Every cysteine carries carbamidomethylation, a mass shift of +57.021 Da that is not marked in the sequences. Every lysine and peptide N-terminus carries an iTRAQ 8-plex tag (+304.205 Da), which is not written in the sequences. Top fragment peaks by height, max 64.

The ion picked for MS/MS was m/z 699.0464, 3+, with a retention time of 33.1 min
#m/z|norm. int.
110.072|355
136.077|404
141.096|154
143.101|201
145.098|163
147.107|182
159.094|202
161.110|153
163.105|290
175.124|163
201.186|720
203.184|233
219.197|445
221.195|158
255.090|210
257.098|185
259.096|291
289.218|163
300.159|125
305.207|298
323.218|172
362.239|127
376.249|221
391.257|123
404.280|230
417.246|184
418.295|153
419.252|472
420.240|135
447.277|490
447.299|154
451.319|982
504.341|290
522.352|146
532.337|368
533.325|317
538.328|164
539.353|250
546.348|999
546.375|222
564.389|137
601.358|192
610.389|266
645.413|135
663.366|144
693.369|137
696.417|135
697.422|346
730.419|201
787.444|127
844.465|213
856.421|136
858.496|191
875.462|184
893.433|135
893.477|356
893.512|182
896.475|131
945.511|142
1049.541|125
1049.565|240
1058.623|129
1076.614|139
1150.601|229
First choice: AAVPSGASTGVYEALELR
Confidence: 0.99
Elemental formula: C85[13C]7H151N24[15N]O30
Precursor mass error: -4.3 ppm
Precursor neutral mass: 2094.117 Da
Residues whose order the peaks leave open: A2-V3, P4-A7, G10-V11, A14-L15, E16-R18
Identified fragments: b3 = 546.348, imm(Y) = 136.077, y7 = 893.477, y9 = 1049.565, y10 = 1150.601, b1 = 376.249, y6 = 730.419, y5 = 601.358, b7 = 858.496, y7-H2O = 875.462, y3 = 417.246, p-NH3 3+ = 693.369

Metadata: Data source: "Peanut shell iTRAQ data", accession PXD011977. Taxon: Arachis hypogaea. Sample details: run type: fraction series; material: shell; extract: high-pH reversed-phase peptide fraction; itraq channels: mixed treatment conditions. enzyme=trypsin. The instrument was TripleTOF 5600.